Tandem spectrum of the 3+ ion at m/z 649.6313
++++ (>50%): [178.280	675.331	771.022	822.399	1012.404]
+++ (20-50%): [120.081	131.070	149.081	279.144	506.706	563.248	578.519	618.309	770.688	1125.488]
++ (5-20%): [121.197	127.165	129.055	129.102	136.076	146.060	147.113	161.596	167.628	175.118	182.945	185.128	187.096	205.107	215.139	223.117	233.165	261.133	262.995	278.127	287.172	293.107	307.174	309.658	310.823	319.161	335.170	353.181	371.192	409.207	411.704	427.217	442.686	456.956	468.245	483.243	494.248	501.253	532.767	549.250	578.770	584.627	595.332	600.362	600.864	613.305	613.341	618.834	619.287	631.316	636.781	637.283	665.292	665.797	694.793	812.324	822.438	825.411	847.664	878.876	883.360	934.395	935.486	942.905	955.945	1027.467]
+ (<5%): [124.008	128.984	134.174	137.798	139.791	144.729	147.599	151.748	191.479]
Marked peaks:
120.081: imm. F
129.102: y1-H2O
136.076: imm. Y
147.113: y1
261.133: y5^2+
309.658: y6^2+
319.161: y3
411.704: y8^2+
468.245: y9^2+
506.706: b8^2+
532.767: y10^2+
563.248: b9^2+
618.309: y6
636.781: b10^2+
637.283: b10^2+ iso1
665.292: b11^2+
675.331: y7
812.324: b6
822.399: y8
883.360: b7
935.486: y9
1012.404: b8
1125.488: b9
First choice: M[+15.9949]SREEYAELFGPTTGDK (0.99)
Formula: C83H127N21O31S; Precursor error: -0.4 ppm; Explained intensity: 43%; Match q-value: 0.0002; Organism: Bacillus subtilis; Neutral mass: 1945.872 Da; Order not fixed by the main ion series: M1-Y6, G15-D16

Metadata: The sample was obtained from Bacillus subtilis subsp. subtilis str. 168. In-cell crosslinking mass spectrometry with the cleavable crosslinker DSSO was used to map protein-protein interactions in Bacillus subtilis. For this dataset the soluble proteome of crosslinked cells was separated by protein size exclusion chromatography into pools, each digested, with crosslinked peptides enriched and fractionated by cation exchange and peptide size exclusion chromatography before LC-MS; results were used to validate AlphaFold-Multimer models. Sample details: strain: 168; material: cells, soluble proteome; treatment: in-cell crosslinking with DSSO; extract: crosslinked peptides enriched by cation exchange and size exclusion chromatography. Enzymatic digestion was performed using trypsin. Spectrometer: Orbitrap Fusion Lumos.